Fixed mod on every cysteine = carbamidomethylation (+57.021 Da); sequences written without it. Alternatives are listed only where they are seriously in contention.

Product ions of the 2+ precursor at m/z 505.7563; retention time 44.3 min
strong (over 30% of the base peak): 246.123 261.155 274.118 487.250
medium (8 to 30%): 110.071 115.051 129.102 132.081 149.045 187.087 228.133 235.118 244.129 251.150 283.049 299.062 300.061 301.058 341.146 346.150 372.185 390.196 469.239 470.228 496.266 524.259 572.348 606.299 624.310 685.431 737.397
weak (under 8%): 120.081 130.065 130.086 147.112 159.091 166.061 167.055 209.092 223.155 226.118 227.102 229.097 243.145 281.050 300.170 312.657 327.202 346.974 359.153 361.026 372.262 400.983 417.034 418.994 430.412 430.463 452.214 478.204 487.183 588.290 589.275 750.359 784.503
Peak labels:
ion	m/z
imm(H)	110.07
y1-H2O+	129.10
y1-NH3+	130.09
y1+	147.11
imm(W)	159.09
int PE-H2O	209.09
int IH-CO	223.16
int PE	227.10
int HP	235.12
y2-H2O+	243.15
y4++	244.13
a2+	246.12
int IH	251.15
y2+	261.16
b2+	274.12
int WI	300.17
y5++	312.66
int PEN	341.15
y3-H2O+	372.19
y3+	390.20
y4-H2O+	469.24
y4-NH3+	470.23
int HPEN	478.20
y4+	487.25
a4+	496.27
b4+	524.26
y5-H2O+	606.30
y5+	624.31
y6+	737.40
b6+	750.36
Assignment: SWIHPENK (prob. 0.99)
Chemical formula: C46H67N13O13 | Calculated monoisotopic mass: 1009.4981 Da | Mass error: -0.1 ppm | Backbone bonds with an ion: 6 of 7 | Neutral mass: 1009.498 Da

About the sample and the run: Organism(s): Homo sapiens. For these spectra the fragmentation method was HCD.